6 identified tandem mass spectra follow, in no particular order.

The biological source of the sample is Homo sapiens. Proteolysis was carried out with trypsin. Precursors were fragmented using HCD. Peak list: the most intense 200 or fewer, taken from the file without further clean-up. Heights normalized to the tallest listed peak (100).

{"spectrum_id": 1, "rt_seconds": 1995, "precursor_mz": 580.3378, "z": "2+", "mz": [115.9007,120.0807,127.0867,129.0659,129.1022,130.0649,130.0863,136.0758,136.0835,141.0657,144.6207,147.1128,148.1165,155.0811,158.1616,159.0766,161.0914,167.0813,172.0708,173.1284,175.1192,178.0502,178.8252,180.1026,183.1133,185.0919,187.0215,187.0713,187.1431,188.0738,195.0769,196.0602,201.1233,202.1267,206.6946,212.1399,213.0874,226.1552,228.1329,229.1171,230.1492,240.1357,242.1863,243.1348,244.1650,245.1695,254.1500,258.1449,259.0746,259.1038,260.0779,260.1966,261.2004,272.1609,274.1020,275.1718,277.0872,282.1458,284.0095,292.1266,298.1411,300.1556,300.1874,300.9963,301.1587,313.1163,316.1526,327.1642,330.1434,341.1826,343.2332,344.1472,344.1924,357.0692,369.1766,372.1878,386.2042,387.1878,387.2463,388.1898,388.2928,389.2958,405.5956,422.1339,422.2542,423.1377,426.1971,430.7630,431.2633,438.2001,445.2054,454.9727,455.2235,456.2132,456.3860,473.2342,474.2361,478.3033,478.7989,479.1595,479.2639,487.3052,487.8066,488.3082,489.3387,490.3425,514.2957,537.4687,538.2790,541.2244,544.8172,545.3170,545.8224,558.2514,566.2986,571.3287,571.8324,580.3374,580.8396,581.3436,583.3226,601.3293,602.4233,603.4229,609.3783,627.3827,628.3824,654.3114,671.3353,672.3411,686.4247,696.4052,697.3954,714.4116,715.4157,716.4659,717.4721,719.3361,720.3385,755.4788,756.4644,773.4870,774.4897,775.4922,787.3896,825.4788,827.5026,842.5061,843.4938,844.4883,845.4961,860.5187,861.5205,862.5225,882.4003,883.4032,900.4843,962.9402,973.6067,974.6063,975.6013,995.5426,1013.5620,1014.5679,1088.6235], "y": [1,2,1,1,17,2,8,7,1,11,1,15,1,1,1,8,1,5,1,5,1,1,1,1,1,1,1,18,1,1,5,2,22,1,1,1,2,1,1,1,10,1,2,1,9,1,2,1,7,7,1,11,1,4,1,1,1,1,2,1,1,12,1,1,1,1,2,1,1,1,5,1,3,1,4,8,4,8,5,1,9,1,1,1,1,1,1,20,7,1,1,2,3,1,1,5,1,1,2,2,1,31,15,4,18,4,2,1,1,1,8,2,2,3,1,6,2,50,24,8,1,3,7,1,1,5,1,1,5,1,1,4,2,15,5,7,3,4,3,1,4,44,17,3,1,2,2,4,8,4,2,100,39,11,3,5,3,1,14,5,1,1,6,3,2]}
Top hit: ADISGNITKIK
Estimated probability: 99%
Ions assigned:
860.5187 → y(8)
580.3374 → precursor 2+
773.4870 → y(7)
861.5205 → y(8) M+1
487.3052 → y(9) 2+
580.8396 → precursor 2+ M+1
201.1233 → int(IS)
430.7630 → y(8) 2+
187.0713 → b(2)
489.3387 → y(4)
129.1022 → y(1)-H2O
774.4897 → y(7) M+1
487.8066 → y(9) 2+ M+1
147.1128 → y(1)
973.6067 → y(9)
300.1556 → b(3)
862.5225 → y(8) M+2
260.1966 → y(2)
230.1492 → int(TK)
388.2928 → y(3)
581.3436 → precursor 2+ M+2
159.0766 → a(2)
387.1878 → b(4)
130.0863 → y(1)-NH3
843.4938 → y(8)-NH3
544.8172 → y(10) 2+
372.1878 → int(ISGN)
602.4233 → y(5)
259.1038 → int(SGN)
716.4659 → y(6)
431.2633 → y(8) 2+ M+1
1013.5620 → b(10)
571.3287 → precursor-H2O 2+
343.2332 → int(ITK)
671.3353 → b(7)
974.6063 → y(9) M+1
387.2463 → y(7) 2+
173.1284 → int(IS-CO)
272.1609 → a(3)
369.1766 → b(4)-H2O
488.3082 → y(9) 2+ M+2
386.2042 → int(GNIT)
490.3425 → y(4) M+1
756.4644 → y(7)-NH3
842.5061 → y(8)-H2O
1014.5679 → b(10) M+1
717.4721 → y(6) M+1
775.4922 → y(7) M+2
558.2514 → b(6)
900.4843 → b(9)
1088.6235 → y(10)
571.8324 → precursor-H2O 2+ M+1
545.8224 → y(10) 2+ M+2
242.1863 → y(2)-H2O
316.1526 → int(DIS)
545.3170 → y(10) 2+ M+1
202.1267 → int(IS) M+1
995.5426 → b(10)-H2O
654.3114 → b(7)-NH3
229.1171 → int(DI)
755.4788 → y(7)-H2O
603.4229 → y(5) M+1
258.1449 → int(ISG)
172.0708 → int(GN)
672.3411 → b(7) M+1
975.6013 → y(9) M+2
301.1587 → b(3) M+1
541.2244 → b(6)-NH3
422.2542 → y(8)-NH3 2+
298.1411 → int(DIS-H2O)
389.2958 → y(3) M+1
426.1971 → b(5)-H2O
478.3033 → y(9)-H2O 2+
183.1133 → int(IS-H2O)
188.0738 → b(2) M+1
388.1898 → b(4) M+1
212.1399 → int(TK-H2O)
148.1165 → y(1) M+1
261.2004 → y(2) M+1
228.1329 → int(NI)
240.1357 → int(ISG-H2O)
282.1458 → b(3)-H2O

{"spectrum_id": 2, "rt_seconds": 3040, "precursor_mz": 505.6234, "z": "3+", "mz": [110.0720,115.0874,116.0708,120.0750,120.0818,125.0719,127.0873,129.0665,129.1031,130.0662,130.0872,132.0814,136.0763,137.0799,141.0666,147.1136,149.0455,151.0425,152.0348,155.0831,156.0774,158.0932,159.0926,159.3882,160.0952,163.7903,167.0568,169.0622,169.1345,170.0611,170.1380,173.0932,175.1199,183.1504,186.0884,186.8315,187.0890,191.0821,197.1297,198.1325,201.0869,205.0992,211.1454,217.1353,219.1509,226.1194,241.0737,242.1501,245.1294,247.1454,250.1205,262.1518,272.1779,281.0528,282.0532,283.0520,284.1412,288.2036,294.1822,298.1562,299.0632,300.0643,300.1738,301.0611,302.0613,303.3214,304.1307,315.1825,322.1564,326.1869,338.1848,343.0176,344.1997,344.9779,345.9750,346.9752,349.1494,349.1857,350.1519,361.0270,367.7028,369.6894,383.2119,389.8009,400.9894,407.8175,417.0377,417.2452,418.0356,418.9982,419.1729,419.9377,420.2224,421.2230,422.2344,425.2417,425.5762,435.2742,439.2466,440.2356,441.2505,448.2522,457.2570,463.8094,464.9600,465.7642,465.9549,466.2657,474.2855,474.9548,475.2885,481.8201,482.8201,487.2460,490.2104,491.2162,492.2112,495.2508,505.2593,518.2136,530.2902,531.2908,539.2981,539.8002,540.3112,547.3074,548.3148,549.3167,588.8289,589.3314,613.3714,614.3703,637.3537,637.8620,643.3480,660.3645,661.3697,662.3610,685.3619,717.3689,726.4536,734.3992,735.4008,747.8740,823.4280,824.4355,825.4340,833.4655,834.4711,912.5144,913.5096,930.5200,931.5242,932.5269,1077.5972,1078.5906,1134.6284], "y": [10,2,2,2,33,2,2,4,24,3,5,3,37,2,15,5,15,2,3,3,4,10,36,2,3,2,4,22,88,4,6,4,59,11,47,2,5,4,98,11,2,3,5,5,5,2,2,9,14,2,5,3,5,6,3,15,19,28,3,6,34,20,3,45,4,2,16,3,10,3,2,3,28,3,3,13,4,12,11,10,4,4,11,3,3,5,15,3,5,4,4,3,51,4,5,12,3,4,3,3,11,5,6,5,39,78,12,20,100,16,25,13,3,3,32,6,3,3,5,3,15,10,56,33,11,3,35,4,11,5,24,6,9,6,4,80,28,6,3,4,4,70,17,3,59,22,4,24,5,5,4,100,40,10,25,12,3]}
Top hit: GALPVFPVWKASSR
Estimated probability: 99%
Ions assigned:
930.5200 → y(8)
465.7642 → y(8) 2+
734.3992 → y(6)
175.1199 → y(1)
539.2981 → y(9) 2+
420.2224 → y(4)
931.5242 → y(8) M+1
159.0926 → imm(W)
548.3148 → y(5)
539.8002 → y(9) 2+ M+1
120.0818 → imm(F)
344.1997 → int(PVF)
1077.5972 → y(9)
833.4655 → y(7)
466.2657 → y(8) 2+ M+1
735.4008 → y(6) M+1
530.2902 → y(9)-H2O 2+
245.1294 → y(2)-NH3
425.2417 → y(11) 3+
349.1857 → y(3)
441.2505 → int(PVFP)
588.8289 → y(10) 2+
383.2119 → int(PVW)
932.5269 → y(8) M+2
158.0932 → y(1)-NH3
637.3537 → y(11) 2+
242.1501 → b(3)
662.3610 → b(13)-NH3 2+
589.3314 → y(10) 2+ M+1
834.4711 → y(7) M+1
912.5144 → y(8)-H2O
913.5096 → y(8)-H2O M+1
717.3689 → y(6)-NH3
549.3167 → y(5) M+1
367.7028 → y(6) 2+
129.0665 → b(2)
421.2230 → y(4) M+1
262.1518 → y(2)
425.5762 → y(11) 3+ M+1
160.0952 → imm(W) M+1

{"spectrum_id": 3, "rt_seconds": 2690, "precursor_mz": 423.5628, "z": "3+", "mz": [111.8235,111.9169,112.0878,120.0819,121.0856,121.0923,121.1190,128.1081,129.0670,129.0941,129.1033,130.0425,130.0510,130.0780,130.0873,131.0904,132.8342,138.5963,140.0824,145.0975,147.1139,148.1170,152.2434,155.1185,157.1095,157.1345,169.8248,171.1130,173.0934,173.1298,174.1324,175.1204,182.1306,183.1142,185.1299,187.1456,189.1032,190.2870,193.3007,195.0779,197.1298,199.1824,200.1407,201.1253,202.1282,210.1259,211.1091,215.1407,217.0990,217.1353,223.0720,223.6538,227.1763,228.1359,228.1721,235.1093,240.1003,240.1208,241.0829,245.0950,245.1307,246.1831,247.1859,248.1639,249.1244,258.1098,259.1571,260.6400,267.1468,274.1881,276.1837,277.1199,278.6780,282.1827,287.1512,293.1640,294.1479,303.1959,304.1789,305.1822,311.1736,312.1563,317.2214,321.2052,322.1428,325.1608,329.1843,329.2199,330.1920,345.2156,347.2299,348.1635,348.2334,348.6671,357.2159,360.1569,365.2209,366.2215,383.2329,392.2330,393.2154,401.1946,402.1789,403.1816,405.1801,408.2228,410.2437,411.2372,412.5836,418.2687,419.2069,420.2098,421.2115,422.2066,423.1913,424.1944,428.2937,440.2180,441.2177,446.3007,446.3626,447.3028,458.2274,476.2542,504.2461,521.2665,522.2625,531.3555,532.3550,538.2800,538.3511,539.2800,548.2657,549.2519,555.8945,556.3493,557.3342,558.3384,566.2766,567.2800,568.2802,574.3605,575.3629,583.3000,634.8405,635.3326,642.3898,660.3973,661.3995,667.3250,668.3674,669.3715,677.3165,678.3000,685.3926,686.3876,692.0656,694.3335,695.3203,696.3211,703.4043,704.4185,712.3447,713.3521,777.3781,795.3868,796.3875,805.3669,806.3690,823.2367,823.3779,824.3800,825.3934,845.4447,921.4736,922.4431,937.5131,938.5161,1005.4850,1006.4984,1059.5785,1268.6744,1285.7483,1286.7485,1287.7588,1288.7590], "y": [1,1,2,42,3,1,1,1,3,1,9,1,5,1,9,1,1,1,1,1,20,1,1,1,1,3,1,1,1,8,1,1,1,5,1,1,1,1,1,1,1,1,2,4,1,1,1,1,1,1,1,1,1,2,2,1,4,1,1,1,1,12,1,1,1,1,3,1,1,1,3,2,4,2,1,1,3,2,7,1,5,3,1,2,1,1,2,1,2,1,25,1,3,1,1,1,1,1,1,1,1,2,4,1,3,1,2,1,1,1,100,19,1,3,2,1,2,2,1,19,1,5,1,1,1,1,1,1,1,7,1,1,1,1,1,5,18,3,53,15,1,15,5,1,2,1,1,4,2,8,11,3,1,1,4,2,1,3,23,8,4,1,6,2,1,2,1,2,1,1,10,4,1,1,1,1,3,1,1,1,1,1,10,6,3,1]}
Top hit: RFDFEQVTVK
Estimated probability: 99%
Ions assigned:
419.2069 → b(3)
566.2766 → b(4)
120.0819 → imm(F)
347.2299 → y(3)
695.3203 → b(5)
147.1139 → y(1)
446.3007 → y(4)
420.2098 → b(3) M+1
557.3342 → y(5)-NH3
574.3605 → y(5)
567.2800 → b(4) M+1
246.1831 → y(2)
823.3779 → b(6)
129.1033 → y(1)-H2O
130.0873 → y(1)-NH3
173.1298 → int(VT-CO)
696.3211 → b(5) M+1
667.3250 → a(5)
304.1789 → b(2)
538.2800 → a(4)
183.1142 → int(VT-H2O)
556.3493 → y(5)-H2O
575.3629 → y(5) M+1
311.1736 → int(QVT-H2O)
447.3028 → y(4) M+1
278.6780 → y(5)-H2O 2+
402.1789 → b(3)-NH3
685.3926 → y(6)-H2O
703.4043 → y(6)
824.3800 → b(6) M+1
201.1253 → int(VT)
240.1003 → int(EQ-H2O)
405.1801 → int(FEQ)
348.2334 → y(3) M+1
558.3384 → y(5)-NH3 M+1
276.1837 → a(2)
121.0856 → imm(F) M+1
795.3868 → a(6)
428.2937 → y(4)-H2O
401.1946 → b(3)-H2O
228.1359 → int(QV)
329.1843 → int(QVT)
805.3669 → b(6)-H2O
228.1721 → y(2)-H2O
200.1407 → int(QV-CO)
634.8405 → precursor 2+
112.0878 → imm(R-NH3)
277.1199 → int(FE)
678.3000 → b(5)-NH3
806.3690 → b(6)-H2O M+1
421.2115 → b(3) M+2
348.1635 → b(5) 2+
1005.4850 → b(8)-H2O
548.2657 → b(4)-H2O
539.2800 → a(4) M+1
504.2461 → int(FEQV)
148.1170 → y(1) M+1
549.2519 → b(4)-NH3
1268.6744 → precursor
796.3875 → a(6) M+1
568.2802 → b(4) M+2
329.2199 → y(3)-H2O
305.1822 → b(2) M+1
258.1098 → int(EQ)
249.1244 → int(FE-CO)
287.1512 → b(2)-NH3
215.1407 → y(4)-NH3 2+
247.1859 → y(2) M+1
922.4431 → b(7)
403.1816 → b(3)-NH3 M+1
348.6671 → b(5) 2+ M+1
458.2274 → int(EQVT)
223.6538 → y(4) 2+
131.0904 → y(1)-NH3 M+1
174.1324 → int(VT-CO) M+1
202.1282 → int(VT) M+1

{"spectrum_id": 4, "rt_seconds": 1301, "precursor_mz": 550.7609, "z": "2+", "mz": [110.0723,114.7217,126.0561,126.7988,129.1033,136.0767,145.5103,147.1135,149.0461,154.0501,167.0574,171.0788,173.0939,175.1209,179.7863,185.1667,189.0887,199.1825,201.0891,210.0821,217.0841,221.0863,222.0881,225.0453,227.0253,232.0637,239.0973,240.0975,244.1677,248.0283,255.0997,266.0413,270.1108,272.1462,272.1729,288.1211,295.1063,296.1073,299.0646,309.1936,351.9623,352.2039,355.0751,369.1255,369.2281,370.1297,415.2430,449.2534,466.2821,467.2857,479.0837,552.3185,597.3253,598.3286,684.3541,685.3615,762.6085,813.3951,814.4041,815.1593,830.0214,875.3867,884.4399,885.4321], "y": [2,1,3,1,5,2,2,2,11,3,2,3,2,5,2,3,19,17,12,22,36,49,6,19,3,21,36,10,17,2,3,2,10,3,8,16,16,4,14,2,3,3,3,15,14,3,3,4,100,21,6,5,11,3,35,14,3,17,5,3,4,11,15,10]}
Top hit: SEAESMPPPR
Estimated probability: 99%
Ions assigned:
466.2821 → y(4)
217.0841 → b(2)
684.3541 → y(6)
467.2857 → y(4) M+1
189.0887 → a(2)
813.3951 → y(7)
288.1211 → b(3)
884.4399 → y(8)
685.3615 → y(6) M+1
369.2281 → y(3)
201.0891 → int(EA)
597.3253 → y(5)
270.1108 → b(3)-H2O
272.1729 → y(2)
175.1209 → y(1)
814.4041 → y(7) M+1
449.2534 → y(4)-NH3
598.3286 → y(5) M+1
352.2039 → y(3)-NH3
173.0939 → int(EA-CO)

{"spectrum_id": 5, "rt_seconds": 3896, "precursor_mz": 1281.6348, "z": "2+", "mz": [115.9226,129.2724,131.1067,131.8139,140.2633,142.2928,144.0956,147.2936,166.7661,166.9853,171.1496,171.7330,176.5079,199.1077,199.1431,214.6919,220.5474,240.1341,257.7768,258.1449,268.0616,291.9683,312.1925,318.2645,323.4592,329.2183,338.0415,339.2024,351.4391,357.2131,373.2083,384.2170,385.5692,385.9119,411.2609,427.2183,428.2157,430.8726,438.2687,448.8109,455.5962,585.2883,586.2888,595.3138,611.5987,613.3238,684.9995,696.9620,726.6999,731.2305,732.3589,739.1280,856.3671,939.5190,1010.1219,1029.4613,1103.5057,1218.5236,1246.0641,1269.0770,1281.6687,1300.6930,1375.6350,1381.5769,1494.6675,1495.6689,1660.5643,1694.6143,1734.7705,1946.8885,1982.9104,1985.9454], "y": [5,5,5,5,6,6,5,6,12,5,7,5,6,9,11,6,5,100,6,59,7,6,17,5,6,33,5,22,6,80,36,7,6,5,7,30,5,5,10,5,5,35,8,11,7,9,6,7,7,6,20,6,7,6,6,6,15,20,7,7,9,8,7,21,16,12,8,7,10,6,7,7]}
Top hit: GTVVVPTLDSVLYDNQEFPDPEK
Estimated probability: 90%
Ions assigned:
240.1341 → b(3)-H2O
357.2131 → b(4)
258.1449 → b(3)
373.2083 → y(3)
585.2883 → y(5)
329.2183 → a(4)
427.2183 → int(PTLD)
339.2024 → b(4)-H2O
1381.5769 → y(11)
1218.5236 → y(10)
732.3589 → y(6)
312.1925 → int(PTL)
1494.6675 → y(12)
1103.5057 → y(9)
1495.6689 → y(12) M+1
199.1431 → int(VV)
438.2687 → b(5)-H2O
613.3238 → int(PTLDSV)
199.1077 → int(PT)
586.2888 → y(5) M+1
411.2609 → int(VPTL)
171.1496 → int(VV-CO)

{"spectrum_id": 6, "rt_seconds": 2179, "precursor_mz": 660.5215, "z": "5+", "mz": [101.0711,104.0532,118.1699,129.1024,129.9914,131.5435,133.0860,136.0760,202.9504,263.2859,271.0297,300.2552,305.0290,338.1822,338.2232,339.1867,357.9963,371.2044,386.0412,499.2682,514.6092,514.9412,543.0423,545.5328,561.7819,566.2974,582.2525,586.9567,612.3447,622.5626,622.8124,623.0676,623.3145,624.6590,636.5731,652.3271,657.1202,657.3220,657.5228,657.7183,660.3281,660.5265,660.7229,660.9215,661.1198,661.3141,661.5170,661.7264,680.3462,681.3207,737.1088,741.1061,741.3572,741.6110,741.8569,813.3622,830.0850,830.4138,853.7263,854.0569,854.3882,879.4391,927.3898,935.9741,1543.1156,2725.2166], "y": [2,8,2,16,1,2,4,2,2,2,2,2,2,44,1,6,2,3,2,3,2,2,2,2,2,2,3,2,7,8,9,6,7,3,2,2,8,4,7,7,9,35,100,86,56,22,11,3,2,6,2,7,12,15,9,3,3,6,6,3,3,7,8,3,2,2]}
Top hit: RVDQLKSDQSRLDSELKNMQDMVEDYR
Estimated probability: 90%
Ions assigned:
660.7229 → precursor 5+ M+1
660.9215 → precursor 5+ M+2
661.1198 → precursor 5+ M+3
338.1822 → y(2)
660.5265 → precursor 5+
104.0532 → imm(M)
927.3898 → y(7)
657.1202 → precursor-NH3 5+
657.5228 → precursor-NH3 5+ M+2
657.7183 → precursor-NH3 5+ M+3
612.3447 → b(5)
879.4391 → b(15) 2+
339.1867 → y(2) M+1
681.3207 → y(5)
853.7263 → y(21) 3+
657.3220 → precursor-NH3 5+ M+1
854.3882 → y(21) 3+ M+2
371.2044 → b(3)
854.0569 → y(21) 3+ M+1
935.9741 → b(16) 2+
499.2682 → b(4)
582.2525 → y(4)
514.9412 → b(13) 3+ M+1
514.6092 → b(13) 3+
136.0760 → imm(Y)
101.0711 → imm(Q)